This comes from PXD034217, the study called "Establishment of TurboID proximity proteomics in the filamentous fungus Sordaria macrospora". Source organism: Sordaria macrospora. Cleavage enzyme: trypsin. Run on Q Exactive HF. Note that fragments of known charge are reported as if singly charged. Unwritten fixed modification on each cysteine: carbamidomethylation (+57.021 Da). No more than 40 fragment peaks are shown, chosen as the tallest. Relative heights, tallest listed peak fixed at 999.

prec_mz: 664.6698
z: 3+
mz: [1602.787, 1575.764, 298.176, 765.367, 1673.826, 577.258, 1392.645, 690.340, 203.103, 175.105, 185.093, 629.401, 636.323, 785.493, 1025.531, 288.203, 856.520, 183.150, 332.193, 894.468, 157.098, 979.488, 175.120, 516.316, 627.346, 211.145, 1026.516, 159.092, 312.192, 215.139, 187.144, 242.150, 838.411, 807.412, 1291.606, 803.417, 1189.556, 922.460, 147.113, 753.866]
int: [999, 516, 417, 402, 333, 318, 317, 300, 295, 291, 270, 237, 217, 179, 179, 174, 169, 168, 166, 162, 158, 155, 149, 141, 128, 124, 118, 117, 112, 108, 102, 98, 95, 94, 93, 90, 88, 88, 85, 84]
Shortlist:
1) LRDEIPTAEYLISEADR as its M+1 isotope (prob. 30%)
Neutral mass: 1990.988 Da (M+1 peak)
Annotation: {"y1": 175.12, "y5": 577.26, "y6": 690.34, "y7": 803.42, "b5": 627.35, "b9": 1025.53, "b14-NH3++": 807.41}